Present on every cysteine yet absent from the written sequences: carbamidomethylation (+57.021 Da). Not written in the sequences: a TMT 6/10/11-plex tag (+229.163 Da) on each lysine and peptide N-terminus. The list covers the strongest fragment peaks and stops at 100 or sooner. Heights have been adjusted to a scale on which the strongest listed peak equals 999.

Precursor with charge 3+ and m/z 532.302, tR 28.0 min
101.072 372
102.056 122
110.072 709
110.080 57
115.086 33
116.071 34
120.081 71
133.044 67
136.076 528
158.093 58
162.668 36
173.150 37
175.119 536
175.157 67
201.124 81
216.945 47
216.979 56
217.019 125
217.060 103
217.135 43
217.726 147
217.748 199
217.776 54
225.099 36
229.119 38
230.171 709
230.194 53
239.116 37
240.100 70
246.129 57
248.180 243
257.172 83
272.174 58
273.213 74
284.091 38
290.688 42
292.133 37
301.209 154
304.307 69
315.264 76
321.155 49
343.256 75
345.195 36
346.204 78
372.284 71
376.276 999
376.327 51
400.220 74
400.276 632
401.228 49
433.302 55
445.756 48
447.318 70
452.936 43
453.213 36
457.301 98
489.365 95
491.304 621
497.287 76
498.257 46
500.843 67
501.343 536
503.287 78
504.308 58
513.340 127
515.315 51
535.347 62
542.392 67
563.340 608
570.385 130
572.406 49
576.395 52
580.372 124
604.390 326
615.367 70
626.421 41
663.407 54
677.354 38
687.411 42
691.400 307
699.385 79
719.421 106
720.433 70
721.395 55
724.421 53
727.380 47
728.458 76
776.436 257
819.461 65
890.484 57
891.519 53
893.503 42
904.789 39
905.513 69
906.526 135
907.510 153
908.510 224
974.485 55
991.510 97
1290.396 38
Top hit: AVYQQGDLDK (prob. 0.99)
Molecular formula: C65[13C]8H117N15[15N]2O22 | Intensity explained: 45% | Taxon: Rattus norvegicus | Observed mass: 1593.884 Da | Specificity: one end was not made by the enzyme
Matched peaks:
376.28 y1
230.17 tag ion
400.28 b2
491.30 y2
563.34 b3
136.08 immonium Y
101.07 immonium Q
604.39 y3
691.40 b4
776.44 y5
301.21 b1
719.42 y4
991.51 b7
273.21 a1
372.28 a2
819.46 b5
535.35 a3
974.49 b7-NH3
663.41 a4

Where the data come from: Organism(s): Rattus norvegicus. The sample: material: adenohypophysis; multiplexed conditions: negative control and GnRH (gonadorelin) treated. The proteins underwent trypsin digestion. Mass spectrometer: Q Exactive HF. Fragmentation method: HCD.